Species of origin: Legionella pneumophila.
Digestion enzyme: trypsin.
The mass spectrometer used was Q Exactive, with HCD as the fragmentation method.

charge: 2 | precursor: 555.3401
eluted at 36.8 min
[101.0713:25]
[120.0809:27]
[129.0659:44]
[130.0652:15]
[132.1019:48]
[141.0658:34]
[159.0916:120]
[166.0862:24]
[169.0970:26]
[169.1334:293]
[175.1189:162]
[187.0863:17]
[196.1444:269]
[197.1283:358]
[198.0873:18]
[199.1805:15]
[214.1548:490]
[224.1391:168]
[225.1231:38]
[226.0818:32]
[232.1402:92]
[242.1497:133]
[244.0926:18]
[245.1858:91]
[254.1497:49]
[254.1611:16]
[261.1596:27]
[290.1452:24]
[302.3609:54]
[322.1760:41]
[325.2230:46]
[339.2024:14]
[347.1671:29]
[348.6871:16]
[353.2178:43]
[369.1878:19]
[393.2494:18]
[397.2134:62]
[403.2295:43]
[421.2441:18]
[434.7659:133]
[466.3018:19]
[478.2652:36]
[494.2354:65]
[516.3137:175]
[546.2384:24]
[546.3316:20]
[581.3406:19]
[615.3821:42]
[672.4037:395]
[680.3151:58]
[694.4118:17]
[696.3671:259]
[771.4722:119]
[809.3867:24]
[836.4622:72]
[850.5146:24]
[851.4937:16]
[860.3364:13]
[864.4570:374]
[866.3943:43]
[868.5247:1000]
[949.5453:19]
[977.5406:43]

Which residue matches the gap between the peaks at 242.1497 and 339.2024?
The match is proline (P): gap 97.0527, residue mass 97.0528.

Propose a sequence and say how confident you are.
#1 QLPVGVLLDR 0.99

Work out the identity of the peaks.
mz,ion
868.5247,y8
214.1548,a2
672.4037,y6
197.1283,PV internal
169.1334,PV-CO internal
516.3137,y4
224.1391,b2-H2O
175.1189,y1
434.7659,y8^2
242.1497,b2
771.4722,y7
254.1497,PVG internal
353.2178,PVGV internal
403.2295,y3
615.3821,y5
322.1760,b3-NH3
225.1231,b2-NH3
478.2652,b5-NH3
101.0713,a1
290.1452,y2
850.5146,y8-H2O
546.3316,prec-H2O^2
466.3018,PVGVL internal
421.2441,b4-NH3
851.4937,y8-NH3
339.2024,b3

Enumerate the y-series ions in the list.
y1, y2, y3, y4, y5, y6, y7 and y8.